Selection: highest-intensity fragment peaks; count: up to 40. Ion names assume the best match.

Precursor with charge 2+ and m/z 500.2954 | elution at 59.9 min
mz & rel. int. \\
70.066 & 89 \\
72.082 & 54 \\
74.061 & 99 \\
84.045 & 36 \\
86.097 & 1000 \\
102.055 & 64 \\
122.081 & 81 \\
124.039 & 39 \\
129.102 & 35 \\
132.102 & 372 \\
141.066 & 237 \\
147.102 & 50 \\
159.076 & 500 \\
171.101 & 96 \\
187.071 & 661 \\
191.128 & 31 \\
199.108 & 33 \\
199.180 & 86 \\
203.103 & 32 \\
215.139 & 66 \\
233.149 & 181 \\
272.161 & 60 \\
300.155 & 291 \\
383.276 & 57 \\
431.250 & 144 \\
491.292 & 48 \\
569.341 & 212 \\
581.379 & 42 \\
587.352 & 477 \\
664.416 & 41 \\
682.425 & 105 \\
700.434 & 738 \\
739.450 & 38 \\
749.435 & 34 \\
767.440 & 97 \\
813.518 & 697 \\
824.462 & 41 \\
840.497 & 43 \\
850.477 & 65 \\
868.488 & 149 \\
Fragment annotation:
132.10: y1 +L
233.15: y2 +T
431.25: y4 +PT
587.35: y5 +R
700.43: y6 +I
813.52: y7 +L
187.07: b2 +GE
300.16: b3 +L
569.34: b5 +IR
767.44: b7 +PT
868.49: b8 +T
215.14: y2-H2O
682.43: y6-H2O
749.44: b7-H2O
850.48: b8-H2O
159.08: a2
272.16: a3
739.45: a7
840.50: a8
491.29: precursor-H2O(2+)
199.11: PT internal
203.10: TT internal
383.28: LIR internal
70.07: immonium P
74.06: immonium T
84.05: immonium E-H2O
86.10: immonium L/I
102.06: immonium E
First choice: GELIRPTTL - 99%
Elemental formula: C44H78N12O14
Monoisotopic mass: 998.5760 Da
Explained intensity: 88%
Bond coverage: 6 of 8
Species: Homo sapiens
Measured neutral mass: 998.576 Da
Residues whose order the peaks leave open: G1-E2, P6-T7

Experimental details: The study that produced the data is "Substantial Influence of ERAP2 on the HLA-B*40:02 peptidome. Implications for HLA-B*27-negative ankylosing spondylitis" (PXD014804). Taxonomy: Homo sapiens. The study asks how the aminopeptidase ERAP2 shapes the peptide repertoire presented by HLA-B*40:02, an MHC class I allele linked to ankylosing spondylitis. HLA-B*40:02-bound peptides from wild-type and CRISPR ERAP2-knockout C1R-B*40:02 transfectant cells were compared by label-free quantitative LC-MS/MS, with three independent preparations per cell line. Conditions of this sample: strain: HMy2.C1R transfected with HLA-B*40:02; material: B lymphoblastoid cells; extract: HLA class I-bound peptides (W6/32 immunoaffinity, acid elution). No protease digestion was performed before the peptides were measured. Measured on Q Exactive (HCD).